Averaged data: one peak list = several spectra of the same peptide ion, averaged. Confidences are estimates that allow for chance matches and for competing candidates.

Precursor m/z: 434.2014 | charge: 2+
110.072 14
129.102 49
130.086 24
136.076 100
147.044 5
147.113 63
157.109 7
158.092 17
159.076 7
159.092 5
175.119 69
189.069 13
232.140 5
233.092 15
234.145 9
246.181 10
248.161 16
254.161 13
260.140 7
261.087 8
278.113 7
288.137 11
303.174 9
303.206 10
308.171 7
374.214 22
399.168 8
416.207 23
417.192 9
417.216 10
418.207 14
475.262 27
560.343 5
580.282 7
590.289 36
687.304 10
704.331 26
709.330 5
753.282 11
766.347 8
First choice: YNDTAAGR
Confidence in the match: 99%
Molecular formula: C35H54N12O14
Calculated mass: 866.3882 Da
Organism: Escherichia coli
Residues whose order the peaks leave open: none
Marked peaks: 136.076 = Y immonium, 157.109 = y1-H2O, 158.092 = y1-NH3, 175.119 = y1, 232.140 = y2, 261.087 = b2-NH3, 278.113 = b2, 303.174 = y3, 374.214 = y4, 475.262 = y5, 590.289 = y6, 687.304 = y7-NH3, 704.331 = y7

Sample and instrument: Organism(s): Escherichia coli. Spectra were acquired by HCD fragmentation.